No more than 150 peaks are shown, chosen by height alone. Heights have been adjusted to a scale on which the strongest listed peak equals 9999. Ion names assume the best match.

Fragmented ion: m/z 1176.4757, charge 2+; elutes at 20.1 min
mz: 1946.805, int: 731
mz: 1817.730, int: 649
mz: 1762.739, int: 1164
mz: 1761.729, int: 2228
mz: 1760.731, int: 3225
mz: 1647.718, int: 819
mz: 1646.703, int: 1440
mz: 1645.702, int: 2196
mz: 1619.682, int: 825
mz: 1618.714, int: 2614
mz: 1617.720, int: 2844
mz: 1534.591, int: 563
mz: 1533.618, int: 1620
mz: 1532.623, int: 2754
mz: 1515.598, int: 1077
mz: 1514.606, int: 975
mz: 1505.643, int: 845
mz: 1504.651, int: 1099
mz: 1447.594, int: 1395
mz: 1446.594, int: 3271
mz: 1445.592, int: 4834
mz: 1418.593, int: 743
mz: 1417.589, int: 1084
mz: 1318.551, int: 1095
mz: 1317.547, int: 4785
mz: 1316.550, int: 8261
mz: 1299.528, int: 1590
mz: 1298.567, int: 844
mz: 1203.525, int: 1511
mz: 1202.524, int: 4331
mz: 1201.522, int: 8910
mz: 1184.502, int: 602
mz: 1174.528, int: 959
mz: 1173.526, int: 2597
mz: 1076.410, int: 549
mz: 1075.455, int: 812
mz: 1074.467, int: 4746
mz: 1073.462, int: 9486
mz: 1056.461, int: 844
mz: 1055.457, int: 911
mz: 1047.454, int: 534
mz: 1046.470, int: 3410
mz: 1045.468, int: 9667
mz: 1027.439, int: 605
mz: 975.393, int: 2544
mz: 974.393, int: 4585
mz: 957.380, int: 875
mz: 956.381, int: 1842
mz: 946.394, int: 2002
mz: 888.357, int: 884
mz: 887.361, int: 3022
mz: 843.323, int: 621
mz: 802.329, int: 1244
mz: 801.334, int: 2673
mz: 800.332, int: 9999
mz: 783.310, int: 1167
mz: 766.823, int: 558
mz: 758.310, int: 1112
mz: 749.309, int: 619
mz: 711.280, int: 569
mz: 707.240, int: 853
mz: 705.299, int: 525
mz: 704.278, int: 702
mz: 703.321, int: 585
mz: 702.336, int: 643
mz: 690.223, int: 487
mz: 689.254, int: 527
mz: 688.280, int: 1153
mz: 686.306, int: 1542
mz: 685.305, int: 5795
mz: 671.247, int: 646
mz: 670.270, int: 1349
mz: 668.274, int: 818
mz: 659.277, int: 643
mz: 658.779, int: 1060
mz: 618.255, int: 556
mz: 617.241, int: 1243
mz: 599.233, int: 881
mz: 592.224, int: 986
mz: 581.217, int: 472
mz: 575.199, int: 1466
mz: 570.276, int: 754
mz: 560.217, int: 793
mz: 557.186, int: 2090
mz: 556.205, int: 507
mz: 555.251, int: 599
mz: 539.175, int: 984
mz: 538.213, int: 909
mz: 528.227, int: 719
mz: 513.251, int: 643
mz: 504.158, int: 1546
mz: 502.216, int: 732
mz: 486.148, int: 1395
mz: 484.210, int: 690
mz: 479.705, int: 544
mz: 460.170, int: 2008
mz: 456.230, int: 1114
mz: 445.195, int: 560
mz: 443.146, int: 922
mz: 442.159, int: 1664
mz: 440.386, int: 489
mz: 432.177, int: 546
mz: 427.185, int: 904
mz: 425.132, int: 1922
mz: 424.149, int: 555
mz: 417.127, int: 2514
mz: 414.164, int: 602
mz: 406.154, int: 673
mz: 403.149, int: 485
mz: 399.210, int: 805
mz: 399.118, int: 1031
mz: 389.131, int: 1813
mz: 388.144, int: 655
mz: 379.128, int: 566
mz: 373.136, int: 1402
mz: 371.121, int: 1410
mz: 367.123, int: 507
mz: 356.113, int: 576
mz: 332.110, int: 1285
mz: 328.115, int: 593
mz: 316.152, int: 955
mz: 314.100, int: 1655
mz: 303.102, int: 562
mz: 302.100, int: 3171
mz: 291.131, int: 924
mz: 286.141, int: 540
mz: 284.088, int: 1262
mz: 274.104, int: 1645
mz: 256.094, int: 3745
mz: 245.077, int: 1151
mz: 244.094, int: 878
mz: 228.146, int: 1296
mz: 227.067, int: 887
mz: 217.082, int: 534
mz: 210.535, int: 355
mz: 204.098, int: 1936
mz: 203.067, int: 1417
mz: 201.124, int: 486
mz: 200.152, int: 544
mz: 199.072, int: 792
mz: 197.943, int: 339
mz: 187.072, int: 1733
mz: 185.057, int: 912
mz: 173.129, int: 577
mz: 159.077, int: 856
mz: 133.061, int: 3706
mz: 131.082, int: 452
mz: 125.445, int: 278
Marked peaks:
  131.08 internal SA-CO
  133.06 y1+
  159.08 internal SA
  173.13 internal SL-CO
  185.06 internal DS-H2O
  187.07 y2-NH3+
  199.07 internal ES-H2O
  200.15 a2+
  201.12 internal SL
  203.07 internal DS
  204.10 y2+
  217.08 internal ES
  227.07 internal DE-H2O
  228.15 b2+
  244.09 internal QD
  245.08 internal DE
  274.10 y3-NH3+
  284.09 internal DGE-H2O
  286.14 internal LDG
  291.13 y3+
  302.10 internal DGE
  303.10 internal DGE isotope
  314.10 internal DES-H2O
  316.15 internal SLD
  332.11 internal DES
  373.14 internal QDE
  388.14 y4-H2O+
  389.13 y4-NH3+
  399.21 b5+
  403.15 internal EDSA
  406.15 y4+
  417.13 internal DGED
  445.20 internal DESL
  456.23 b6+
  460.17 internal QDES
  513.25 b7+
  528.23 b13-H2O++
  570.28 b8+
  575.20 y6-NH3+
  592.22 y6+
  658.78 b15++
  659.28 b15++ isotope
  668.27 b9-NH3+
  685.31 b9+
  686.31 b9+ isotope
  690.22 y7-NH3+
  707.24 y7+
  758.31 b17-NH3++
  766.82 b17++
  783.31 b10-NH3+
  800.33 b10+
  801.33 b10+ isotope
  887.36 b11+
  888.36 b11+ isotope
  946.39 a12+
  956.38 b12-H2O+
  957.38 b12-H2O+ isotope
  974.39 b12+
  975.39 b12+ isotope
  1045.47 a13+
  1046.47 a13+ isotope
  1055.46 b13-H2O+
  1056.46 b13-H2O+ isotope
  1073.46 b13+
  1074.47 b13+ isotope
  1173.53 a14+
  1174.53 a14+ isotope
  1184.50 b14-NH3+
  1201.52 b14+
  1202.52 b14+ isotope
  1203.53 b14+ 2nd isotope
  1299.53 b15-NH3+
  1316.55 b15+
  1317.55 b15+ isotope
  1318.55 b15+ 2nd isotope
  1417.59 a16+
  1418.59 a16+ isotope
  1445.59 b16+
  1446.59 b16+ isotope
  1447.59 b16+ 2nd isotope
  1514.61 b17-H2O+
  1515.60 b17-NH3+
  1532.62 b17+
  1533.62 b17+ isotope
  1617.72 a18+
  1618.71 a18+ isotope
  1645.70 b18+
  1646.70 b18+ isotope
  1647.72 b18+ 2nd isotope
  1760.73 b19+
  1761.73 b19+ isotope
  1762.74 b19+ 2nd isotope
  1946.81 b21+
What it could be:
1. RAGGGGGGDDSSVQDESLDGEDSAN, 99%
PTMs: none
Elemental formula: C88H138N30O46
Source protein: Zipper, isoform I (zip, A0A0B4K7Q4)
Stretches of unproven order: R1-A2, G20-E21

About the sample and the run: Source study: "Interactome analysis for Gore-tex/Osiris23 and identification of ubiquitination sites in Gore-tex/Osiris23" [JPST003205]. The analysed material came from Drosophila melanogaster. The sample: strain: Schneider 2 (S2) cells; material: cultured cells; medium: Sf-900II serum-free medium. Proteins were digested with trypsin.